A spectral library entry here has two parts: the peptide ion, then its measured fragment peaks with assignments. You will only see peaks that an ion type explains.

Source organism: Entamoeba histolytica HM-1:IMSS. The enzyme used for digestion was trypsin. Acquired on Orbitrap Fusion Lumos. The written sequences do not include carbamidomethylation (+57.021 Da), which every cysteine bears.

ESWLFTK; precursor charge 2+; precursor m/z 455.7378
101.107 ... 223 "immonium K"
102.055 ... 1788 "a1"
120.081 ... 762 "immonium F"
129.102 ... 1946 "y1-H2O"
130.086 ... 1246 "y1-NH3"
147.113 ... 3679 "y1"
159.092 ... 10000 "immonium W"
189.087 ... 1213 "a2"
199.071 ... 1306 "b2-H2O"
217.082 ... 329 "b2"
221.128 ... 718 "internal FT-CO"
230.150 ... 1185 "y2-H2O"
233.165 ... 510 "internal LF-CO"
246.123 ... 490 "internal SW-CO"
248.160 ... 5732 "y2"
249.123 ... 738 "internal FT"
256.108 ... 203 "internal SW-H2O"
261.160 ... 522 "internal LF"
272.176 ... 751 "internal WL-CO"
274.118 ... 631 "internal SW"
300.170 ... 758 "internal WL"
339.186 ... 1520 "y5-NH3++"
347.700 ... 196 "y5++"
362.207 ... 406 "internal LFT"
377.218 ... 627 "y3-H2O"
385.151 ... 1742 "b3-H2O"
387.202 ... 235 "internal SWL"
395.229 ... 6919 "y3"
403.162 ... 123 "b3"
447.240 ... 219 "internal WLF"
490.301 ... 314 "y4-H2O"
498.236 ... 239 "b4-H2O"
508.312 ... 4324 "y4"
548.285 ... 116 "internal WLFT"
676.382 ... 123 "y5-H2O"
694.391 ... 1818 "y5"
763.409 ... 169 "y6-H2O"
781.421 ... 547 "y6"
Assignment confidence: confident